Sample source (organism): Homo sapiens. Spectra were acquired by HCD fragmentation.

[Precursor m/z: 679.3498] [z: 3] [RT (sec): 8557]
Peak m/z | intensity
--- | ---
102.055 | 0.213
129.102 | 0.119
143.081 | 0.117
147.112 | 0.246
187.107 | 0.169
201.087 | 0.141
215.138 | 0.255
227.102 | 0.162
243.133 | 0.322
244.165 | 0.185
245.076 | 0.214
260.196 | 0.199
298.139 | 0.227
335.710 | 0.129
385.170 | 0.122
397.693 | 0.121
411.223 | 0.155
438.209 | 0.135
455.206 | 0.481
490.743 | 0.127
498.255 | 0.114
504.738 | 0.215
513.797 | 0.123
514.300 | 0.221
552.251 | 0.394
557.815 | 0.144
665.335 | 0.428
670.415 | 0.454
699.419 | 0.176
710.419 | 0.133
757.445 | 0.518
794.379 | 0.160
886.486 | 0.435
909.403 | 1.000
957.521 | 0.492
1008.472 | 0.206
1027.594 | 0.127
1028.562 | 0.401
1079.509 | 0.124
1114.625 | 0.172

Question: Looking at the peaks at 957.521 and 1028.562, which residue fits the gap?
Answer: They sit 71.041 apart, and that matches alanine (A) (residue mass 71.037).

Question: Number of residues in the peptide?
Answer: The peptide is 20 residues long.

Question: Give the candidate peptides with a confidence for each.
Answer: SHGGVNIEDVAAESPEAIIK
Est. probability: 0.99

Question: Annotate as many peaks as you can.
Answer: y1 (147.112); y2 (260.196); y6 (670.415); y6++ (335.710); y7 (757.445); y8 (886.486); y9 (957.521); y10 (1028.562); b5 (438.209); b6 (552.251); b7 (665.335); b8 (794.379); b8++ (397.693); b9 (909.403); b9++ (455.206); b10 (1008.472); b10++ (504.738); b11 (1079.509); y1-H2O (129.102); AA internal (143.081); AE internal (201.087); IE-CO internal (215.138); PE internal (227.102); IE internal (243.133); ED internal (245.076); PEA internal (298.139); AESP internal (385.170); PEAI internal (411.223); imm E (102.055)

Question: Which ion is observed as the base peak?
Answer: What appears at m/z 909.403 is b9, namely the first 9 residues (SHGGVNIED), charge 1+.

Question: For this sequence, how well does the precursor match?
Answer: Compared with the calculated m/z (679.3480), the error amounts to +2.6 ppm.

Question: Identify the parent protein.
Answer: Succinate--CoA ligase [ADP-forming] subunit beta, mitochondrial (SUCLA2, Q9P2R7), residues 186 to 205.